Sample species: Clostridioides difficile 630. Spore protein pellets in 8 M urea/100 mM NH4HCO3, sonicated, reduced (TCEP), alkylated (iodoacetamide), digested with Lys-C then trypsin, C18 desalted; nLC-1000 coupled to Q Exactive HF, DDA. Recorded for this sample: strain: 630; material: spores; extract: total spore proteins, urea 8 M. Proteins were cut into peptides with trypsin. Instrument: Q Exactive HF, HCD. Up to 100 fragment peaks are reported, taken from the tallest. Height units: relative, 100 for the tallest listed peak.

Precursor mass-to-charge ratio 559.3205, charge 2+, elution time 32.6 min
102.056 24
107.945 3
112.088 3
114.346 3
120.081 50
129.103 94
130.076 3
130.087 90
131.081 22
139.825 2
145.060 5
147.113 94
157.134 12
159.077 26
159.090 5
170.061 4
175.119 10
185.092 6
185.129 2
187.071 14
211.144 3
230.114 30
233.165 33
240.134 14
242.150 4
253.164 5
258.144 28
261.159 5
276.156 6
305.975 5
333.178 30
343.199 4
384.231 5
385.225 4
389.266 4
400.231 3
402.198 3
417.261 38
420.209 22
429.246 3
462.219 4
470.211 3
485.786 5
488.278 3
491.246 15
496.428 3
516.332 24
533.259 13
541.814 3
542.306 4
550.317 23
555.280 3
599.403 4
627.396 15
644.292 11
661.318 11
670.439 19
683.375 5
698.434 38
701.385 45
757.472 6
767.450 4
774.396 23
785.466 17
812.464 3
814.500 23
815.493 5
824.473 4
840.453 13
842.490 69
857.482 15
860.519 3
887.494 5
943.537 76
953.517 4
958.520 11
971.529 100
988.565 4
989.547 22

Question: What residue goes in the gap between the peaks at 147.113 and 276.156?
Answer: Measured gap 129.043 versus residue mass 129.043: a match to glutamate (E).

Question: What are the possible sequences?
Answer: FLRPLASGEK, confident

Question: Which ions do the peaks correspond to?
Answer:
E immonium	102.056
R-17 immonium	112.088
F immonium	120.081
y_1-18	129.103
y_1-17	130.087
int(AS-28)	131.081
int(SG)	145.060
y_1	147.113
int(LA-28)	157.134
int(AS)	159.077
int(LA)	185.129
int(GE)	187.071
int(PL)	211.144
a_2	233.165
y_2-18	258.144
b_2	261.159
y_2	276.156
y_3	333.178
b_7-18^2	384.231
a_3	389.266
b_3-17	400.231
y_4-18	402.198
b_3	417.261
y_4	420.209
y_8^2	429.246
y_9^2	485.786
y_5	491.246
p-18^2	550.317
int(PLASGE)	555.280
a_5	599.403
b_5	627.396
a_6	670.439
y_7-18	683.375
b_6	698.434
y_7	701.385
a_7	757.472
b_7-18	767.450
b_7	785.466
b_8-18	824.473
y_8-17	840.453
b_8	842.490
y_8	857.482
a_9	943.537
b_9-18	953.517
b_9	971.529